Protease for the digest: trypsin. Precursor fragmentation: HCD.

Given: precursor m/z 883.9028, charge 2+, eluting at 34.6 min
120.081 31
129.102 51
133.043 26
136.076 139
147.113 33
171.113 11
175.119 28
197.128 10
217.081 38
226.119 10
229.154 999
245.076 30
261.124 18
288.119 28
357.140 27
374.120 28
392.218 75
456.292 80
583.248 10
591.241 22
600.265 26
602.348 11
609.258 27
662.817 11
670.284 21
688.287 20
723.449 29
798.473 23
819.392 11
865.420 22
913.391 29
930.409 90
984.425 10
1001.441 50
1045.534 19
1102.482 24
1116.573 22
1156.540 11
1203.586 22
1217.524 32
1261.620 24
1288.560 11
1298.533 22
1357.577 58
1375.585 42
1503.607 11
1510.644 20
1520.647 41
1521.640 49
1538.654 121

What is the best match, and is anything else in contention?
1) NKDNQC(cam)GIATDASYPL (prob. 99%)

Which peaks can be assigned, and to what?
immonium C(cam) at 133.04; immonium Y at 136.08; int. GI at 171.11; int. TD at 217.08; b2-NH3 at 226.12; y2 at 229.15; int. YP at 261.12; int. ATD at 288.12; y3 at 392.22; b5-NH3 at 583.25; b5 at 600.27; b11++ at 609.26; b13++ at 688.29; y8-H2O at 819.39; b8-NH3 at 913.39; b8 at 930.41; b9-NH3 at 984.43; b9 at 1001.44; b10 at 1102.48; b11 at 1217.52; b12 at 1288.56; b13-H2O at 1357.58; b13 at 1375.59; b14-H2O at 1520.65; b14-NH3 at 1521.64; b14 at 1538.65

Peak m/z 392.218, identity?
You are looking at y3 at m/z 392.218, which corresponds to the last 3 residues (YPL), charge 1+.

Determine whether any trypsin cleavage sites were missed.
The count is 1, after K2.

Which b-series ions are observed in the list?
b5, b8, b9, b10, b11, b12, b13 and b14.